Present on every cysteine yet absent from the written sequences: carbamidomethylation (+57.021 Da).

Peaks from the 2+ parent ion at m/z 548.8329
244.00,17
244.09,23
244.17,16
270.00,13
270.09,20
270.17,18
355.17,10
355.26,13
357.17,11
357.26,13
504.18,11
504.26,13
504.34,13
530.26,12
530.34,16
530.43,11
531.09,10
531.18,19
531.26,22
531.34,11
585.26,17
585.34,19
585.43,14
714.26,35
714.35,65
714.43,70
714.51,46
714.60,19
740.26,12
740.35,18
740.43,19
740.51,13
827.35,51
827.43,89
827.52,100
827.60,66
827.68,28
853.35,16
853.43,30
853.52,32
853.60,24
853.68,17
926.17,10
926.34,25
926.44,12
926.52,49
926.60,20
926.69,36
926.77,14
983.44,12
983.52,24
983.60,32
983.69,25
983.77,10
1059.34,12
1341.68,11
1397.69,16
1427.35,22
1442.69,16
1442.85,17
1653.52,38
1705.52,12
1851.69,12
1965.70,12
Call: IGVIEN[Deamidated]LLPK
Certainty: 0.95
Close rivals: -
Calculated monoisotopic mass: 1095.6540 Da
Explained intensity: 26%
Source protein: Phosphoglycerate kinase (pgk, P62415)
Observed mass: 1095.651 Da
Residues the ladder does not order: N6-L7, P9-K10
Peak identities: 244.09 y2; 270.09 b3; 355.26 a4; 357.26 y3; 585.34 y5; 714.43 y6; 740.43 b7; 827.52 y7; 853.52 b8; 926.52 y8; 983.60 y9

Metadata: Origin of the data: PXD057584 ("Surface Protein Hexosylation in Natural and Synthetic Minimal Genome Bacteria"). Species in the dataset: Mycoplasmoides genitalium G37 and Mycoplasma mycoides subsp. capri str. GM12. Protein cleavage by trypsin. Tandem mass spectra were obtained on LTQ Orbitrap Velos Pro. Fragment masses are of low resolution, good to about 0.5 m/z.